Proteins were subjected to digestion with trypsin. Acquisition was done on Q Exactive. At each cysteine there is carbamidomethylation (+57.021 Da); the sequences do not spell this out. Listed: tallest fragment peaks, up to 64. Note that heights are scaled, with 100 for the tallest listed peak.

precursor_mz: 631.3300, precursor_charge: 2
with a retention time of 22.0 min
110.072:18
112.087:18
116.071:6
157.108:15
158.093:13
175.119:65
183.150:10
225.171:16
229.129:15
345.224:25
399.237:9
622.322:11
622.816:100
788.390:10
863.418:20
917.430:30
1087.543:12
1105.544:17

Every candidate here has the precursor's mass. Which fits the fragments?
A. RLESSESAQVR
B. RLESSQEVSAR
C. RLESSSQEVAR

C. A count of matched b and y ions gives 5 for A, 5 for B and 8 for C.

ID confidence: 99%
Annotated peaks: 622.82 p-NH3²⁺; 175.12 y1; 917.43 b8; 345.22 y3; 863.42 y8; 112.09 imm R-NH3; 1105.54 y10; 157.11 y1-H2O; 229.13 y2-NH3; 158.09 y1-NH3; 1087.54 b10; 622.32 p-H2O²⁺; 788.39 b7; 399.24 b3